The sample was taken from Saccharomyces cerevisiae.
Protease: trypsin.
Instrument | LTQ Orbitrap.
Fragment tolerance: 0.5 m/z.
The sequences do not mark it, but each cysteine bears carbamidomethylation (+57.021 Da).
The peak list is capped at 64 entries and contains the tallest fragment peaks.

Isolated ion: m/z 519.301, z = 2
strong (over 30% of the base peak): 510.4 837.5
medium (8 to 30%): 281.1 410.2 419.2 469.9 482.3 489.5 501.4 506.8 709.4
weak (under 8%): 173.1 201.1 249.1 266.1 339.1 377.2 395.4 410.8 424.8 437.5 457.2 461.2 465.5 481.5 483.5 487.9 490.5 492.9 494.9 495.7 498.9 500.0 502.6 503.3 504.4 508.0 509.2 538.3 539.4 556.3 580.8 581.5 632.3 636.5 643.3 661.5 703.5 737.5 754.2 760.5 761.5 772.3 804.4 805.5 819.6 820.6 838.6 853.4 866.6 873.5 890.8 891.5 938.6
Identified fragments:
266.1: y2
395.4: y3
482.3: y4
581.5: y5
709.4: y6
837.5: y7
419.2: y7++
938.6: y8
469.9: y8++
201.1: b2
457.2: b4
556.3: b5
643.3: b6
772.3: b7
410.2: y7-H2O++
538.3: b5-H2O
539.4: b5-NH3
173.1: a2
510.4: precursor-H2O++
483.5: y4 M+1
838.6: y7 M+1
Plausible peptides:
1. VTQQVSELK[+6.0201]: 99%
PTMs: a heavy SILAC label on K9
Formula: C38[13C]6H78N12O16
Theoretical neutral mass: 1036.5860 Da
Bonds covered: 7 of 8
Organism: Saccharomyces cerevisiae